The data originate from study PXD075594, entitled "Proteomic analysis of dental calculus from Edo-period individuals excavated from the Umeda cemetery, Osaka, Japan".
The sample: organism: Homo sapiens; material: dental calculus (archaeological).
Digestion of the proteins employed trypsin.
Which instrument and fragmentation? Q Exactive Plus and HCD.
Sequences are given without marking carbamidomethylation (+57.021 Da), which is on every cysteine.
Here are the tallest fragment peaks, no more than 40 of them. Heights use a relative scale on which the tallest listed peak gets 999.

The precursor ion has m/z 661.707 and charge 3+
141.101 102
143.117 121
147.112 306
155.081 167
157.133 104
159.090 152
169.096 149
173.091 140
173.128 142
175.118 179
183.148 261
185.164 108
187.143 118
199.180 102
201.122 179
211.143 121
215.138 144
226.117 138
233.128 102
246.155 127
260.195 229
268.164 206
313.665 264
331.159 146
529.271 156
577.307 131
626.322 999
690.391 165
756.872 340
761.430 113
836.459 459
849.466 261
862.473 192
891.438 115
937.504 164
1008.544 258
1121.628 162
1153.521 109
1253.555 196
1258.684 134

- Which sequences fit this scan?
  ATLPQTIHLATPLPGPEAR (very strong, 99%)

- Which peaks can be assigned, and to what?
  * 155.081 = b2-H2O
* 173.091 = b2
* 175.118 = y1
* 183.148 = int LP-CO
* 187.143 = int TL-CO
* 211.143 = int LP
* 215.138 = int TL
* 226.117 = int PQ
* 246.155 = y2
* 268.164 = b3-H2O
* 313.665 = y6++
* 529.271 = y5
* 577.307 = int PQTIH
* 626.322 = y6
* 690.391 = int PQTIHL
* 836.459 = y8
* 849.466 = y16++
* 862.473 = b8
* 937.504 = y9
* 1008.544 = y10
* 1121.628 = y11
* 1258.684 = y12